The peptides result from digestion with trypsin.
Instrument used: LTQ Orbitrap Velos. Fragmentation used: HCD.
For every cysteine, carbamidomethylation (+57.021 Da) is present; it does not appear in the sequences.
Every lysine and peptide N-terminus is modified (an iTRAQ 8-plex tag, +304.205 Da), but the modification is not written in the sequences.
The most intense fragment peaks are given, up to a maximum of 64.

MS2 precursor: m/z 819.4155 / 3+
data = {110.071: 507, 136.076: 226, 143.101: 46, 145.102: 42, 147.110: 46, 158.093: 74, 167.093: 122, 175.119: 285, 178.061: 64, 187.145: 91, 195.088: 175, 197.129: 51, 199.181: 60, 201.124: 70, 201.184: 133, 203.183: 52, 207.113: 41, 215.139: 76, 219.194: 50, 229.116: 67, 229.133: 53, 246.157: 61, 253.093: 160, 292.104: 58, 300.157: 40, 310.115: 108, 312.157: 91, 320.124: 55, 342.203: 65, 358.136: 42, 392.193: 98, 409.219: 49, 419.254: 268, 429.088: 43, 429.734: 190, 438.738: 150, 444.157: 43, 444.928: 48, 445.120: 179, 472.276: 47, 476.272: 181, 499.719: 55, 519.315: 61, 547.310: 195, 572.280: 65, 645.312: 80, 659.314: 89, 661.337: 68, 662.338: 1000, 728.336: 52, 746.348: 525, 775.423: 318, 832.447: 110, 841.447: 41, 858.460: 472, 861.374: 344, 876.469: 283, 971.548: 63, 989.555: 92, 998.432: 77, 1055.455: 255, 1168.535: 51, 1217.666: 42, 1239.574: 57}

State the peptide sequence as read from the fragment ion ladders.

The neutral mass is 2455.225 Da for the 3+ precursor at m/z 819.4155.

The y-ion series, read from the C-terminus, with a start of 19.018 (water plus a proton):
y1 175.119: +156.101 = R
y2 246.157: +71.038 = A
y3 409.219: +163.062 = Y
y4 572.280: +163.061 = Y
y5 659.314: +87.034 = S
y6 746.348: +87.034 = S
y7 861.374: +115.026 = D
y8 998.432: +137.058 = H
y9 1055.455: +57.023 = G
y10 1168.535: +113.080 = L/I
y11 1239.574: +71.039 = A
Between the last y ion and the whole peptide (MH+): 1216.66 = a stretch that the mass alone does not identify

b series | from N-terminus | start H+ (1.007):
b1 419.254: +418.247 = N with the terminal +304.21
b2 476.272: +57.018 = G
b3 547.310: +71.038 = A
b4 662.338: +115.028 = D
b5 775.423: +113.085 = L/I
b6 876.469: +101.046 = T
b7 989.555: +113.086 = L/I
b9 1217.666: +228.111 = maybe D + L/I, or E + V, or M + P; order not shown

Result: NGADLTL{228.111}ALGHDSSYYAR, incomplete where a mass is shown. L = Leu or Ile.

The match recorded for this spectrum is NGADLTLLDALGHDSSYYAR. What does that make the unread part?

LD weighs 228.111, for the gap of 228.111.
Total: 2455.229 Da calculated, 2455.225 Da from the precursor.

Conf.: 0.99
Peak annotations: 662.338 b4, 746.348 y6, 110.071 imm. H, 858.460 b6-H2O, 861.374 y7, 775.423 b5, 175.119 y1, 876.469 b6, 419.254 b1, 1055.455 y9, 136.076 imm. Y, 547.310 b3, 476.272 b2, 195.088 int(GH), 253.093 int(HD), 167.093 int(GH-CO), 310.115 int(GHD), 392.193 y3-NH3, 989.555 b7, 187.145 int(LT-CO), 659.314 y5, 645.312 b4-NH3, 998.432 y8, 215.139 int(LT), 158.093 y1-NH3, 201.124 int(DL-CO), 229.116 int(DL), 342.203 int(LLD), 572.280 y4, 971.548 b7-H2O, 246.157 y2, 519.315 a3, 1239.574 y11, 499.719 y8^2, 728.336 y6-H2O, 197.129 int(LT-H2O), 1168.535 y10, 409.219 y3, 1217.666 b9, 300.157 int(ADL)